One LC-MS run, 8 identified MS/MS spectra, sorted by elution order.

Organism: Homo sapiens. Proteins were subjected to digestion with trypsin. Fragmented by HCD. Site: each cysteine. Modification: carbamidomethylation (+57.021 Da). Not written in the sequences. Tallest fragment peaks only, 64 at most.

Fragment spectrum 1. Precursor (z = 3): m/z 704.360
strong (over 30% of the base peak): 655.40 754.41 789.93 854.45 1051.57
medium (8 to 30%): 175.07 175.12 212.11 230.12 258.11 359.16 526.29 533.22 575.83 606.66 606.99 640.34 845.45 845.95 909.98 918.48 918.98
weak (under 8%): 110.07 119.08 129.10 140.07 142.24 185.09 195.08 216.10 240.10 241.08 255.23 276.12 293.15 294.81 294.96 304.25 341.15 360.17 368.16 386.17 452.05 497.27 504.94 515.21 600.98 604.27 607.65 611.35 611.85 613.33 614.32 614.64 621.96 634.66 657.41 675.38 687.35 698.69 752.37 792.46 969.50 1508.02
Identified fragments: y1 +R 175.12; y6 655.40; y7 +H 792.46; y10 +STA 1051.57; y10++ 526.29; y11++ +V 575.83; y12++ +A 611.35; y13++ +Q 675.38; y15++ +TG 754.41; y16++ +A 789.93; y17++ +E 854.45; y18++ +Q 918.48; b2 +SS 175.07; b3 +T 276.12; b5 +QE 533.22; b6 +A 604.27; y17-H2O++ 845.45; b3-H2O 258.11; b4-H2O 386.17; b5-H2O 515.21; prec-NH3+++ 698.69; internal TQ-H2O 212.11; internal TQ 230.12; internal TQE-H2O 341.15; internal TQE 359.16; immonium H 110.07; y12++ M+1 611.85; y17-H2O++ M+1 845.95
Candidate peptides: {"SSTQEATGQAVSTAHPPTGKR": "99%"}
Elemental formula: C86H143N29O33 | Protein: Cochlin (COCH, O43405) | Observed mass: 2110.058 Da

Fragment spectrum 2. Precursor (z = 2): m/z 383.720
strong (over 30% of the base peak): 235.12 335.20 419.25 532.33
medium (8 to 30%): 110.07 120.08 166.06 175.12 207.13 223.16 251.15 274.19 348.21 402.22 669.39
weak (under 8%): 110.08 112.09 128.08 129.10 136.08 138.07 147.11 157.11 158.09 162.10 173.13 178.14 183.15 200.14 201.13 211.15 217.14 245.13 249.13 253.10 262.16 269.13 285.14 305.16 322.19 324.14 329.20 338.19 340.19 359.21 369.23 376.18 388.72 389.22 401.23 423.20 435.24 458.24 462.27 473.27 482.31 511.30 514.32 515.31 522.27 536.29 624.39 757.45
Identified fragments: y1 +R 175.12; y2 +F 322.19; y3 +P 419.25; y4 +I 532.33; y5 +H 669.39; y5++ 335.20; b2 +PH 235.12; b3 +I 348.21; y1-H2O 157.11; y1-NH3 158.09; y2-NH3 305.16; y3-H2O 401.23; y3-NH3 402.22; y4-H2O 514.32; y4-NH3 515.31; a2 207.13; internal IP-CO 183.15; internal IP 211.15; internal PF-CO 217.14; internal HI-CO 223.16; internal PF 245.13; internal HI 251.15; immonium H 110.07; immonium R-NH3 112.09; immonium F 120.08
Candidate peptides: {"PHIPFR": "90%"}
Elemental formula: C37H55N11O7 | Protein: Iduronate 2-sulfatase (IDS, P22304) | Observed mass: 765.425 Da

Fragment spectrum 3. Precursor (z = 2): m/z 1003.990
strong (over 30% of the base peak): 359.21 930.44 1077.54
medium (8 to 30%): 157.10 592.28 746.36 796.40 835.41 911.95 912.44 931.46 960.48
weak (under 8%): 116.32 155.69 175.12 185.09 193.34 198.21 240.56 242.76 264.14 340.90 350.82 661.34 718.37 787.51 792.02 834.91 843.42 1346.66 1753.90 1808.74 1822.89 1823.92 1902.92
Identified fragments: y1 +R 175.12; y3 +PS 359.21; y8 796.40; y11 +PPS 1077.54; y14 +GPD 1346.66; y18++ 834.91; y20 +PG 1822.89; y20++ 911.95; y21++ +P 960.48; b2 +SP 185.09; b8 661.34; b9 +G 718.37; b11 +PD 930.44; y21-NH3 1902.92; b3-H2O 264.14; b11-H2O 912.44; a2 157.10
Candidate peptides: {"SPPGPPGAGPDPPSPPGADPSR": "90%"}
Elemental formula: C87H131N25O30 | Protein: Chondroitin sulfate glucuronyltransferase (CHPF2, Q9P2E5) | Observed mass: 2005.965 Da

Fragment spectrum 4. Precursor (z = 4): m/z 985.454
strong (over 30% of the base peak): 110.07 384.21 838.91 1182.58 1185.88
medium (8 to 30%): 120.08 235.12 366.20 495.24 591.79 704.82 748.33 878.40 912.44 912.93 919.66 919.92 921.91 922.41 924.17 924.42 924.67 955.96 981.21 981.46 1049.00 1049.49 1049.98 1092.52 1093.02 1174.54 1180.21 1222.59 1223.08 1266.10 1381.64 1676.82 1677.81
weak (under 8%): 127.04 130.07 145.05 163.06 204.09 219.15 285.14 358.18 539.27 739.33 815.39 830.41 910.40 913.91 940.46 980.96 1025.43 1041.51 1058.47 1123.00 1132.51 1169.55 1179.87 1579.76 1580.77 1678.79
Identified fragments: y10 1182.58; y10++ 591.79; y13 +PYH 1579.76; y14 +P 1676.82; y14++ 838.91; y15++ +F 912.44; y16++ +S 955.96; y17++ +W 1049.00; y18++ +S 1092.52; y20+++ +PY 815.39; y21++ +S 1266.10; y31+++ 1185.88; b3 +VFH 384.21; b9 940.46; b10++ +H 539.27; b13++ +TDD 704.82; b14++ +S 748.33; b16++ +PY 878.40; b17++ +S 921.91; b19++ +WS 1058.47; y8-NH3 981.46; b3-H2O 366.20; b14-H2O++ 739.33; b20-H2O++ 1123.00; a2 219.15; prec-H2O++++ 980.96; prec-NH3++++ 981.21; internal HP 235.12; internal FH 285.14; internal PPY 358.18; internal PPYH 495.24; immonium H 110.07; immonium F 120.08; b17++ M+1 922.41; y18++ M+1 1093.02; y13 M+1 1580.77
Candidate peptides: {"VFHPGISSN[+0.9840]HTDDSPYSWSFPPYHPSSEKYENTK": "90%"}
Elemental formula: C179H244N44O58 | Protein: Iduronate 2-sulfatase (IDS, P22304) | Observed mass: 3937.787 Da

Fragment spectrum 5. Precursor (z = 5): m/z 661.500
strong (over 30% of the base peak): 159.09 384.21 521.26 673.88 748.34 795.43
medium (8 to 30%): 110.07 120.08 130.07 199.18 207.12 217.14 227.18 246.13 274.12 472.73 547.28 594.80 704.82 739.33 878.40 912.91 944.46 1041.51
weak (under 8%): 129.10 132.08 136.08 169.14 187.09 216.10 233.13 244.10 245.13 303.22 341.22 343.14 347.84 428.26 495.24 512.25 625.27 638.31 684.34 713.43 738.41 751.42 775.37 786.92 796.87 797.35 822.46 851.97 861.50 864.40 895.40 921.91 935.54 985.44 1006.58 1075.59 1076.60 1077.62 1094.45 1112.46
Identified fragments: y5 547.28; y6 +H 684.34; y8 +PY 944.46; y8++ 472.73; y9 +P 1041.51; y9++ 521.26; y9+++ 347.84; y10++ +F 594.80; y11++ +S 638.31; b3 +VFH 384.21; b7 738.41; b13++ 704.82; b14++ +S 748.34; b15++ +P 796.87; b16++ +Y 878.40; b17++ +S 921.91; y1-H2O 129.10; y9-H2O++ 512.25; b14-H2O++ 739.33; b17-H2O++ 912.91; internal FP-CO 217.14; internal FP 245.13; internal SW-CO 246.13; internal SW 274.12; internal PPYH 495.24; immonium H 110.07; immonium F 120.08; immonium Y 136.08; immonium W 159.09
Candidate peptides: {"VFHPGISSN[+0.9840]HTDDSPYSWSFPPYHPSSEK": "90%"}
Elemental formula: C151H203N37O48 | Protein: Iduronate 2-sulfatase (IDS, P22304) | Observed mass: 3302.464 Da

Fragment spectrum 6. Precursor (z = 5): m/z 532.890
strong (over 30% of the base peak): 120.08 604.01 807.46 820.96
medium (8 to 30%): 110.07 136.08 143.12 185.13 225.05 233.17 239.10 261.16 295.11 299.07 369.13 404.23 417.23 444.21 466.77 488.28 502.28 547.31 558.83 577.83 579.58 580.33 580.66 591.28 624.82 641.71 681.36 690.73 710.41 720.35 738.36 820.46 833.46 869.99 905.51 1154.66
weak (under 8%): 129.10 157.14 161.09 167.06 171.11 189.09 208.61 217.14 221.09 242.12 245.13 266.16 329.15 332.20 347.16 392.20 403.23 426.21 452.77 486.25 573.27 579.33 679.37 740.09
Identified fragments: y6 807.46; y6++ 404.23; y9 +PHI 1154.66; y9++ 577.83; y11++ +HK 710.41; y13++ +GY 820.46; y13+++ 547.31; y14++ +V 869.99; y14+++ 580.33; y15++ +A 905.51; y15+++ 604.01; y16+++ +L 641.71; y17+++ +F 690.73; b2 +TS 189.09; b4 +AS 347.16; b5 +P 444.21; b6 +F 591.28; b7 +F 738.36; y1-H2O 129.10; b3-H2O 242.12; b4-H2O 329.15; b5-H2O 426.21; b6-H2O 573.27; b7-H2O 720.35; a2 161.09; internal AV-CO 143.12; internal LA-CO 157.14; internal AV 171.11; internal LA 185.13; internal PF-CO 217.14; internal FL-CO 233.17; internal PF 245.13; internal FL 261.16; internal HK 266.16; internal FLA 332.20; internal PFF 392.20; internal RYP 417.23; internal GYHK 486.25; immonium H 110.07; immonium F 120.08; immonium Y 136.08; y14+++ M+1 580.66; y13++ M+1 820.96
Candidate peptides: {"TSASPFFLAVGYHKPHIPFRYPK": "99%"}
Elemental formula: C130H186N32O29 | Protein: Iduronate 2-sulfatase (IDS, P22304) | Observed mass: 2659.414 Da

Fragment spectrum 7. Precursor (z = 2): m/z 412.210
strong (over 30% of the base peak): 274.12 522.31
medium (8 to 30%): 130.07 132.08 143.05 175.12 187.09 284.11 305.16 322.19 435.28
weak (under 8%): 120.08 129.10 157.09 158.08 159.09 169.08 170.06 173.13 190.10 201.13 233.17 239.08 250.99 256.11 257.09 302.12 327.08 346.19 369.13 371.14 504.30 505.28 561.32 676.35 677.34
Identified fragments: y1 +R 175.12; y2 +F 322.19; y3 +L 435.28; y4 +S 522.31; b2 +DW 302.12; y2-NH3 305.16; y4-H2O 504.30; y4-NH3 505.28; y5-NH3++ 346.19; b2-H2O 284.11; b3-H2O 371.14; a2 274.12; internal SL-CO 173.13; internal SL 201.13; immonium F 120.08; immonium W 159.09
Candidate peptides: {"DWSLFR": "95%"}
Elemental formula: C39H54N10O10 | Protein: GPI-anchor transamidase component PIGT (PIGT, Q969N2) | Observed mass: 822.405 Da

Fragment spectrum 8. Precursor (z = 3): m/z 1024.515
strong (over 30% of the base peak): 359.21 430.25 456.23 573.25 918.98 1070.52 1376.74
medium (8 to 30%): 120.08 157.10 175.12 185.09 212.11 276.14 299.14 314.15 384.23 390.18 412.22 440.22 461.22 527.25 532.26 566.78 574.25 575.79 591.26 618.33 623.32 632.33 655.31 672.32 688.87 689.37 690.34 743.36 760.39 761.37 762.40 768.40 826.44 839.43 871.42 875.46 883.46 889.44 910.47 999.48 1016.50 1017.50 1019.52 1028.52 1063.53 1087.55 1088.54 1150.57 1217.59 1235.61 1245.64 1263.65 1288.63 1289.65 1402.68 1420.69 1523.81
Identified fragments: y1 +R 175.12; y3 +PS 359.21; y4 +A 430.25; y7 +AVC 760.39; y8 +Q[+0.9840] 889.44; y9 +Q 1017.50; y10 +A 1088.54; y11 +F 1235.61; y13 +NA 1420.69; b2 +SP 185.09; b3 +N 299.14; b4 +I 412.22; b5 +D 527.25; b6 +Q 655.31; b7 +L 768.40; b8 +A 839.43; b10 +SH 1063.53; b11 +S 1150.57; b11++ 575.79; b12 +L 1263.65; b12++ 632.33; b13 +L 1376.74; b13++ 688.87; b14 +F 1523.81; b14++ 762.40; b15++ +Q 826.44; b16++ +N 883.46; b17++ +A 918.98; y5-NH3 573.25; y6-NH3 672.32; y7-NH3 743.36; y8-H2O 871.42; y9-H2O 999.48; y10-H2O 1070.52; y11-H2O 1217.59; y12-H2O 1288.63; y13-H2O 1402.68; b11-H2O++ 566.78; b12-H2O 1245.64; b12-H2O++ 623.32; b17-NH3++ 910.47; b19-NH3++ 1019.52; a2 157.10; a4 384.23; internal PN 212.11; internal FQ 276.14; internal QNA 314.15; internal FQN 390.18; internal PNID 440.22; internal FQNA 461.22; immonium F 120.08; b13++ M+1 689.37
Candidate peptides: {"SPNIDQLASHSLLFQNAFAQQ[+0.9840]AVCAPSR": "90%", "SPNIDQLASHSLLFQNAFAQ[+0.9840]QAVCAPSR": "5%"}
The doubt is over which residue is modified.
Elemental formula: C133H207N39O43S | Protein: Iduronate 2-sulfatase (IDS, P22304) | Observed mass: 3070.523 Da